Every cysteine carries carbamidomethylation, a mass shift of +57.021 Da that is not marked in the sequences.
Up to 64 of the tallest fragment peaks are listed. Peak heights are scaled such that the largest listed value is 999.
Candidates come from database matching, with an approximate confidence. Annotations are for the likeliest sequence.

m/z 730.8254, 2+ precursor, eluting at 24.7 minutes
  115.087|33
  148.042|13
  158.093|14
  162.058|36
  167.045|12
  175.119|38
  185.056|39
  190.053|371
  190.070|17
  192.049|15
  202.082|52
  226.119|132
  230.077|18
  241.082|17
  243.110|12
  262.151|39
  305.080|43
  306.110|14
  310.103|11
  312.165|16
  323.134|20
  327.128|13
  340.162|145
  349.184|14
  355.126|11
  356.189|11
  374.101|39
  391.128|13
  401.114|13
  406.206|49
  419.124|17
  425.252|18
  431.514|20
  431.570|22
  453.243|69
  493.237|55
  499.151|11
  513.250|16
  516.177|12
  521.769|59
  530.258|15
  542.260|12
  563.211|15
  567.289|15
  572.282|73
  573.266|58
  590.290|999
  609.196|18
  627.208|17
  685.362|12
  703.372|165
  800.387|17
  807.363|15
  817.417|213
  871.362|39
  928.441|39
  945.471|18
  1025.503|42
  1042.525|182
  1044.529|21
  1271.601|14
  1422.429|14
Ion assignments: {"158.09": "y1-NH3", "162.06": "a1", "175.12": "y1", "190.05": "b1", "202.08": "internal-DN-CO", "226.12": "internal-PQ", "230.08": "internal-DN", "241.08": "b2-CH4SO", "243.11": "internal-QN", "262.15": "y2", "305.08": "b2", "327.13": "internal-DNP", "340.16": "internal-NPQ", "349.18": "y3", "355.13": "b3-CH4SO", "391.13": "a3", "401.11": "b3-H2O", "406.21": "y4", "419.12": "b3", "453.24": "internal-PQNL", "493.24": "y5", "499.15": "b4-NH3", "513.25": "y10-NH3^2", "516.18": "b4", "521.77": "y10^2", "572.28": "y6-H2O", "573.27": "y6-NH3", "590.29": "y6", "627.21": "b5-NH3", "685.36": "y7-H2O", "703.37": "y7", "800.39": "y8-NH3", "807.36": "b7-CH4SO", "817.42": "y8", "871.36": "b7", "928.44": "y9-NH3", "945.47": "y9", "1025.50": "y10-NH3", "1042.53": "y10", "1271.60": "y12"}
Plausible peptides: {"[Acetyl]-M[Oxidation]DNPQNLPSGSSR": 0.99}
Modified residues: acetylation on the N-terminus and oxidation on M1
Monoisotopic mass: 1459.6362 Da
Precursor mass error: +0.1 ppm
Intensity explained: 89%
Backbone bonds with an ion: 12 of 12
Source protein: Pleckstrin homology domain-containing family A member 1 (PLEKHA1, Q9HB21)
Precursor neutral mass: 1459.636 Da

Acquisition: Sample: Homo sapiens. Precursors were fragmented using HCD.